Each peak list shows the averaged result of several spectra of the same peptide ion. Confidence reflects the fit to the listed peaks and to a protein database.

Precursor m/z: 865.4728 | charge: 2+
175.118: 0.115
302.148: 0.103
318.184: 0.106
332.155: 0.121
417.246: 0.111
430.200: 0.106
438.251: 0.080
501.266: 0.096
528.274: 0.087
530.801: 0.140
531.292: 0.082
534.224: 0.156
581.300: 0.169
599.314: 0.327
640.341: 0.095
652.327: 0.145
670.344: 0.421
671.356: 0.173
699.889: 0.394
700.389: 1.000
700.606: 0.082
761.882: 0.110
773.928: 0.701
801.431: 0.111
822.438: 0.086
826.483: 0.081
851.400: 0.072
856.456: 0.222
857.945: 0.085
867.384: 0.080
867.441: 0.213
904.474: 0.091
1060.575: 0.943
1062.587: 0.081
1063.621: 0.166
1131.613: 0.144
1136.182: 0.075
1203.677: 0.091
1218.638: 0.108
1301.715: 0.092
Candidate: SPFPVAAPHAELGPIAR
Certainty: high
Close rivals: none close
Molecular formula: C80H124N22O21
Monoisotopic mass: 1728.9311 Da
Intensity explained: 48%
Bond coverage: 7 of 16
Assignments: 175.118 (y1), 826.483 (y8), 1060.575 (y10), 530.801 (y10^2), 1131.613 (y11), 1301.715 (y13), 699.889 (y14^2), 332.155 (b3), 528.274 (b5), 599.314 (b6), 670.344 (b7), 904.474 (b9), 581.300 (b6-18), 652.327 (b7-18), 856.456 (p-18^2), 671.356 (b7+i)

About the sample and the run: Organism: Zea mays. The data were collected using CID fragmentation.